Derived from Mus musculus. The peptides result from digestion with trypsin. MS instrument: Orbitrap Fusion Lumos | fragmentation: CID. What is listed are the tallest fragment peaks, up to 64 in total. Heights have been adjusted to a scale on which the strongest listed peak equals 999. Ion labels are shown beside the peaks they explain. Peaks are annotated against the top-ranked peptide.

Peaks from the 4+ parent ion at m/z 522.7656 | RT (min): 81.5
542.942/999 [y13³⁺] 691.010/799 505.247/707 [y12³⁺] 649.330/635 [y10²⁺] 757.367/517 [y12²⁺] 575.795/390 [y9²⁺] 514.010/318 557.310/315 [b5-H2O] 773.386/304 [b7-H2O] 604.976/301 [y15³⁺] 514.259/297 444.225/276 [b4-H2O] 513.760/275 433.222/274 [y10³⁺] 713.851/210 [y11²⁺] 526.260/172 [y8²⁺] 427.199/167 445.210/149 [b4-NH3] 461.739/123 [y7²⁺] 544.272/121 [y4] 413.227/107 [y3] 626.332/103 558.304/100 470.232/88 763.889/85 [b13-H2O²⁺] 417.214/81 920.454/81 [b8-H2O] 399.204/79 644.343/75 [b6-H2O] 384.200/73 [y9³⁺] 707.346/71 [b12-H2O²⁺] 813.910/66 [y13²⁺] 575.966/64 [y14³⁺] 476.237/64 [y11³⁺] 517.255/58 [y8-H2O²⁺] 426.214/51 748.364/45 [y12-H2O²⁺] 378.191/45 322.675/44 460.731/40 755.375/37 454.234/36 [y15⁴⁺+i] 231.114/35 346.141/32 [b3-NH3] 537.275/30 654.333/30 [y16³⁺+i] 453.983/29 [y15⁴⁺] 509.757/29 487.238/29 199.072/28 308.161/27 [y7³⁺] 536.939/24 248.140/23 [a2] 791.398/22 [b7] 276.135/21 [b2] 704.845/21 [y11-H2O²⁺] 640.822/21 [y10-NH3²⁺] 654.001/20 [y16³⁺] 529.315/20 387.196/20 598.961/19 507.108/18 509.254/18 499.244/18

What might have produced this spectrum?
QFSVISEFVEHQIMHTR [firm]